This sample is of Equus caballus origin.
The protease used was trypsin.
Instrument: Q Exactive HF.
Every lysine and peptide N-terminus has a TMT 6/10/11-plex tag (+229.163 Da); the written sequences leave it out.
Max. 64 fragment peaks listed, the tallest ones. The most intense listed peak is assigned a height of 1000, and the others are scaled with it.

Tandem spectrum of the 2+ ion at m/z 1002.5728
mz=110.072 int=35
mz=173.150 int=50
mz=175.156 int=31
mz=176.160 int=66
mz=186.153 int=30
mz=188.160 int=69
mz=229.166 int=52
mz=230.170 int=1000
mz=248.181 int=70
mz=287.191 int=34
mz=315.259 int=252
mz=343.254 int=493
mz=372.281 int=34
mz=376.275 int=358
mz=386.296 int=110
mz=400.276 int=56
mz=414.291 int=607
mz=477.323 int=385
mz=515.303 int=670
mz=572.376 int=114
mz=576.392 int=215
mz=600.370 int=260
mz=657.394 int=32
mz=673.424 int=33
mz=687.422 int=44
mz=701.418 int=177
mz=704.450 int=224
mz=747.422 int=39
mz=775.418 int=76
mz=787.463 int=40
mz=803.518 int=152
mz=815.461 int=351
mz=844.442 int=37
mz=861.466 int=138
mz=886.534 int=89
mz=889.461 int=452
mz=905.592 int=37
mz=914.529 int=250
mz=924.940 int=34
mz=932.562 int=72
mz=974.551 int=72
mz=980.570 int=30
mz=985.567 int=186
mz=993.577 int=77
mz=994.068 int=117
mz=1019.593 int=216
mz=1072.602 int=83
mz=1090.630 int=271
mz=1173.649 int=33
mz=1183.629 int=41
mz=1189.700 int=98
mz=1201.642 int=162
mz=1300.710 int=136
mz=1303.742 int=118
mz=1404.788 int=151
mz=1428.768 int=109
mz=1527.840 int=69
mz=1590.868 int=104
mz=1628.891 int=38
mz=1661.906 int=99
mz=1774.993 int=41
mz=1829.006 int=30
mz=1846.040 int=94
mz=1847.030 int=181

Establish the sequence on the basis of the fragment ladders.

The neutral mass of the precursor (m/z 1002.5728, 2+) is 2003.131 Da.

We read the y series from the C-terminus, starting from water plus a proton (19.018):
y1 376.275: +357.257 = K(+229.16)
y2 477.323: +101.048 = T
y3 576.392: +99.069 = V
y4 704.450: +128.058 = Q
y5 803.518: +99.068 = V
y6 932.562: +129.044 = E
y7 1019.593: +87.031 = S
y8 1090.630: +71.037 = A
y9 1189.700: +99.070 = V
y10 1303.742: +114.042 = N
y11 1404.788: +101.046 = T
y12 1590.868: +186.080 = W
y13 1661.906: +71.038 = A
Interval from the last y ion to the full peptide (MH+): 342.23 = L/I with the terminal +229.16

b series, N-terminal residue first, counted from a proton (1.007):
b1 343.254: +342.247 = L/I with the terminal +229.16
b2 414.291: +71.037 = A
b3 600.370: +186.079 = W
b4 701.418: +101.048 = T
b5 815.461: +114.043 = N
b6 914.529: +99.068 = V
b7 985.567: +71.038 = A
b8 1072.602: +87.035 = S
b9 1201.642: +129.040 = E
b10 1300.710: +99.068 = V
b11 1428.768: +128.058 = Q
b12 1527.840: +99.072 = V
b13 1628.891: +101.051 = T
MH+ - H2O - last b ion: 357.24 = K(+229.16)

The matching sequence is LAWTNVASEVQVTK, which has a calculated mass of 2003.146 Da. Caveat: nothing in these steps tells L from I.

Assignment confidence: high, 99%
Fragment ions:
- whole tag, 230.170
- a1, 315.259
- b1, 343.254
- y1, 376.275
- a2, 386.296
- b2, 414.291
- y2, 477.323
- a3, 572.376
- y3, 576.392
- b3, 600.370
- a4, 673.424
- y4-NH3, 687.422
- b4, 701.418
- y4, 704.450
- a5, 787.463
- y5, 803.518
- b5, 815.461
- a6, 886.534
- b6, 914.529
- y6, 932.562
- b7, 985.567
- parent-H2O^2+, 993.577
- parent-NH3^2+, 994.068
- y7, 1019.593
- b8, 1072.602
- y8, 1090.630
- a9, 1173.649
- b9-H2O, 1183.629
- y9, 1189.700
- b9, 1201.642
- b10, 1300.710
- y10, 1303.742
- y11, 1404.788
- b11, 1428.768
- b12, 1527.840
- y12, 1590.868
- b13, 1628.891
- y13, 1661.906